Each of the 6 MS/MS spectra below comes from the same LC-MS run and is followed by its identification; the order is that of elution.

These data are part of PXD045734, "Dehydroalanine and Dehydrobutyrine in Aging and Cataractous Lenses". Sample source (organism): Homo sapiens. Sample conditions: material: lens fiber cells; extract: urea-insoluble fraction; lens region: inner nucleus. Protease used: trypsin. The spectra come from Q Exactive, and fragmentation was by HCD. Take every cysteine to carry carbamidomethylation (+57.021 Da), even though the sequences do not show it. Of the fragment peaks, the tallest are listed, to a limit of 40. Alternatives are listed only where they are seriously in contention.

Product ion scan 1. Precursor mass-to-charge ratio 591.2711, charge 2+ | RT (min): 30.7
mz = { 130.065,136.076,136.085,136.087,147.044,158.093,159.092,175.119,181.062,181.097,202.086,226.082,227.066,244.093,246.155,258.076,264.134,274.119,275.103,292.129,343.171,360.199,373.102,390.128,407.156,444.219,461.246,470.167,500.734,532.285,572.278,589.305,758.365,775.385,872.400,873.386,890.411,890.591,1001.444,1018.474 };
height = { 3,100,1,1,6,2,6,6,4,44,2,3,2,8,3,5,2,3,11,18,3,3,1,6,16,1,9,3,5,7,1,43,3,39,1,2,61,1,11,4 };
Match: YQDWGATNAR
Estimated probability: 99%
Intensity explained: 82% | Protein match: Gamma-crystallin D (CRYGD, P07320) | Protein positions: 154-163 | Precursor neutral mass: 1180.528 Da
Peak assignments:
136.076 → imm(Y)
890.411 → y(8)
589.305 → y(6)
775.385 → y(7)
292.129 → b(2)
407.156 → b(3)
275.103 → b(2)-NH3
1001.444 → y(9)-NH3
461.246 → y(4)
244.093 → internal QD
532.285 → y(5)
175.119 → y(1)
159.092 → imm(W)
390.128 → b(3)-NH3
500.734 → y(9)-H2O^2+
1018.474 → y(9)
360.199 → y(3)
343.171 → y(3)-NH3
246.155 → y(2)
274.119 → b(2)-H2O
873.386 → y(8)-NH3
158.093 → y(1)-NH3
264.134 → a(2)
572.278 → y(6)-NH3
444.219 → y(4)-NH3
872.400 → y(8)-H2O

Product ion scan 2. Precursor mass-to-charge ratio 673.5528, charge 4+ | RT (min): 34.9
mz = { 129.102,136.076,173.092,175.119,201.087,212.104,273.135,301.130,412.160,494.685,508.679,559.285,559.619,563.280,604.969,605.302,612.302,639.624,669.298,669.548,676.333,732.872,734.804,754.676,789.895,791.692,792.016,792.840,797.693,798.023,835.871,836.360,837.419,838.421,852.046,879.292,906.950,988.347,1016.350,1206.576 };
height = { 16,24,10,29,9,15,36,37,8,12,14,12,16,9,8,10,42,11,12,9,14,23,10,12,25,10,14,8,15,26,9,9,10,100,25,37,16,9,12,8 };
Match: HYECSSDHPNLQPYLSRCNSAR
Estimated probability: 90%
Intensity explained: 81% | Protein match: Gamma-crystallin D (CRYGD, P07320) | Protein positions: 16-37 | Precursor neutral mass: 2690.182 Da
Peak assignments:
838.421 → y(14)^2+
612.302 → y(10)^2+
301.130 → b(2)
879.292 → b(7)
273.135 → a(2)
175.119 → y(1)
798.023 → y(20)^3+ iso1
789.895 → y(13)^2+
852.046 → y(21)^3+
136.076 → imm(Y)
732.872 → y(12)^2+
559.619 → y(14)^3+ iso1
906.950 → y(15)^2+
797.693 → y(20)^3+
212.104 → internal PN
508.679 → b(8)^2+
676.333 → y(11)^2+
559.285 → y(14)^3+
1016.350 → b(8)
669.298 → parent-NH3^4+
754.676 → y(19)^3+
734.804 → b(12)^2+
605.302 → y(15)^3+ iso1
669.548 → parent-NH3^4+ iso1
412.160 → b(3)-H2O
604.969 → y(15)^3+
1206.576 → y(10)-NH3

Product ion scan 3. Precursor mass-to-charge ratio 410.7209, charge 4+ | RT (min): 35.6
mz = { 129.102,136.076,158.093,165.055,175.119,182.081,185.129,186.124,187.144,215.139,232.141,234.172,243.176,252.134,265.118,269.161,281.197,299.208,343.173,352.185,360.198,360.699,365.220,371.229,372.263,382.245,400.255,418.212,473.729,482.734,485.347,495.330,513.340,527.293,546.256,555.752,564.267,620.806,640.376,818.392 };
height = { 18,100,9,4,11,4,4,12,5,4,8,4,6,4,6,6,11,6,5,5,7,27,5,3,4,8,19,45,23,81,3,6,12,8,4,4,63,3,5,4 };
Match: GKITLYEDRGFQGR
Estimated probability: 99%
Intensity explained: 86% | Protein match: Gamma-crystallin D (CRYGD, P07320) | Protein positions: 2-15 | Precursor neutral mass: 1638.854 Da
Peak assignments:
136.076 → imm(Y)
482.734 → y(8)^2+
564.267 → y(9)^2+
418.212 → y(7)^2+
360.699 → y(6)^2+
473.729 → y(8)-H2O^2+
400.255 → b(4)
513.340 → b(5)
186.124 → b(2)
175.119 → y(1)
281.197 → b(3)-H2O
158.093 → y(1)-NH3
382.245 → b(4)-H2O
232.141 → y(2)
360.198 → y(3)
495.330 → b(5)-H2O
299.208 → b(3)
352.185 → y(6)-NH3^2+
187.144 → internal IT-CO
343.173 → y(3)-NH3
215.139 → internal IT
818.392 → y(7)-NH3
555.752 → y(9)-NH3^2+
372.263 → a(4)
485.347 → a(5)
620.806 → y(10)^2+

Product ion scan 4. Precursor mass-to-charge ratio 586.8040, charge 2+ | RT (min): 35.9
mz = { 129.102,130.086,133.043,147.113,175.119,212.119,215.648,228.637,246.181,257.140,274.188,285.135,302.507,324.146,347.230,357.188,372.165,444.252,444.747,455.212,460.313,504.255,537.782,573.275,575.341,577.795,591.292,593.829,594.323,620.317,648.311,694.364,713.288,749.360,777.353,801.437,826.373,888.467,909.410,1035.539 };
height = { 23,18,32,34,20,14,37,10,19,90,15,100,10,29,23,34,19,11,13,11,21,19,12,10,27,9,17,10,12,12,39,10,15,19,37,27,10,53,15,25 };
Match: HFSPEDLTVK
Estimated probability: 99%
Intensity explained: 56% | Protein match: Alpha-crystallin A chain (CRYAA, P02489) | Protein positions: 79-88 | Precursor neutral mass: 1171.593 Da
Peak assignments:
285.135 → b(2)
257.140 → a(2)
888.467 → y(8)
147.113 → y(1)
575.341 → y(5)
801.437 → y(7)
1035.539 → y(9)
129.102 → y(1)-H2O
347.230 → y(3)
460.313 → y(4)
246.181 → y(2)
372.165 → b(3)
130.086 → y(1)-NH3
713.288 → b(6)
909.410 → b(8)-H2O
455.212 → b(8)-H2O^2+
826.373 → b(7)
577.795 → parent-H2O^2+

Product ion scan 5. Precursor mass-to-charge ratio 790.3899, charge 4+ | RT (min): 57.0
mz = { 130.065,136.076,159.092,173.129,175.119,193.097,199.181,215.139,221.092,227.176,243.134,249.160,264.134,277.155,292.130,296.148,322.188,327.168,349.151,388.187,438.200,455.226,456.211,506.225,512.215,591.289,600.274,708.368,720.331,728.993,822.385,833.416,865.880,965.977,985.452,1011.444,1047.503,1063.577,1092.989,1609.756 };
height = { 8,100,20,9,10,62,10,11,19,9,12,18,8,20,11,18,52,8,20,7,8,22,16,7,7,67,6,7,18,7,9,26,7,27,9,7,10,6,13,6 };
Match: VSSGTWVGYQYPGYRGYQYLLEPGDFR
Estimated probability: 90%
Intensity explained: 78% | Protein match: Beta-crystallin B1 (CRYBB1, P53674) | Protein positions: 188-214 | Precursor neutral mass: 3157.530 Da
Peak assignments:
136.076 → imm(Y)
591.289 → y(5)
193.097 → internal GY-CO
322.188 → y(2)
965.977 → y(16)^2+
833.416 → y(7)
159.092 → imm(W)
349.151 → internal GYQ
277.155 → internal YL
221.092 → internal GY
249.160 → internal YL-CO
720.331 → y(6)
296.148 → y(5)^2+
243.134 → internal LE
292.130 → internal YQ
215.139 → internal LE-CO
199.181 → internal LL-CO
175.119 → y(1)
1047.503 → y(17)^2+
227.176 → internal LL
264.134 → internal YQ-CO
512.215 → internal GYQY
600.274 → b(6)-H2O

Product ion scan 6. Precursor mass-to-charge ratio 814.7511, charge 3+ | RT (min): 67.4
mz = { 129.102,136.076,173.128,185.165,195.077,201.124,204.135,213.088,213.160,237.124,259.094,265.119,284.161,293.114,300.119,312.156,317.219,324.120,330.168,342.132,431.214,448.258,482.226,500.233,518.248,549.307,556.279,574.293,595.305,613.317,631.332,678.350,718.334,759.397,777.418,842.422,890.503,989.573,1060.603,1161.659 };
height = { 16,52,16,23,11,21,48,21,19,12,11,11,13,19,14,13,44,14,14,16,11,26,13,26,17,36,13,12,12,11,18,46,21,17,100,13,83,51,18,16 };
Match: ISTESIQTYEETAVIVETMIGK
Estimated probability: 99%
Intensity explained: 85% | Protein match: Filensin (BFSP1, Q12934) | Protein positions: 631-652 | Precursor neutral mass: 2441.231 Da
Peak assignments:
777.418 → y(7)
890.503 → y(8)
136.076 → imm(Y)
989.573 → y(9)
204.135 → y(2)
678.350 → y(6)
317.219 → y(3)
549.307 → y(5)
500.233 → b(5)-H2O
448.258 → y(4)
185.165 → internal VI-CO
201.124 → b(2)
213.160 → internal VI
293.114 → internal YE
1060.603 → y(10)
631.332 → b(6)
759.397 → b(7)
518.248 → b(5)
173.128 → a(2)
1161.659 → y(11)
129.102 → y(1)-H2O
330.168 → internal ESI
312.156 → internal ESI-H2O
842.422 → y(15)^2+
284.161 → b(3)-H2O
237.124 → internal TY-CO
259.094 → internal EE
265.119 → internal TY
613.317 → b(6)-H2O
431.214 → b(4)